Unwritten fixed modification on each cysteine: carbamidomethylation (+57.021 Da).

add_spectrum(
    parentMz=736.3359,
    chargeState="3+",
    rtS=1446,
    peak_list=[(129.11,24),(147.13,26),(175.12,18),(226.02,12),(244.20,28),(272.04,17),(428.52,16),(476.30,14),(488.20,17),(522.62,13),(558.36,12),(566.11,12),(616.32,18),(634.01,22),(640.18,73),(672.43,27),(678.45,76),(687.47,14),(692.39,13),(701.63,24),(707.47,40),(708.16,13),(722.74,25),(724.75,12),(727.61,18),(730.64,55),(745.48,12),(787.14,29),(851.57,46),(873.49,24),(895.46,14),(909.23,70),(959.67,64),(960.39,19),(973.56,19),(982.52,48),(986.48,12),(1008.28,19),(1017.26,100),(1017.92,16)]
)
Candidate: SSDTDEEKAEEIQESREPK, 0.99
Modifications: none
Formula: C88H143N25O41
Precursor mass error: -0.7 ppm
Cleavages seen: 13 of 18
Organism: Methylorubrum extorquens
Fragment ions: y1-H2O+ = 129.11, y1+ = 147.13, b2+ = 175.12, y2+ = 244.20, b3-H2O+ = 272.04, b5-H2O+ = 488.20, y9++ = 558.36, y5+ = 616.32, y16+++ = 640.18, y17+++ = 678.45, y18+++ = 707.47, y12++ or b13-H2O++ = 722.74, parent-H2O+++ = 730.64, y6+ = 745.48, y13++ = 787.14, y14++ = 851.57, y7+ = 873.49, y15++ = 909.23, y16++ = 959.67, b17-H2O++ = 973.56, b17++ = 982.52, y8+ = 986.48, y17++ = 1017.26

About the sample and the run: Sample source (organism): Methylorubrum extorquens PA1. Conditions of this sample: strain: PA1; material: bacterial cells. Digestion protease: trypsin. MS2 spectra: HCD, acquired on Orbitrap Fusion. Fragments were measured at unit resolution, so match them within 0.5 m/z.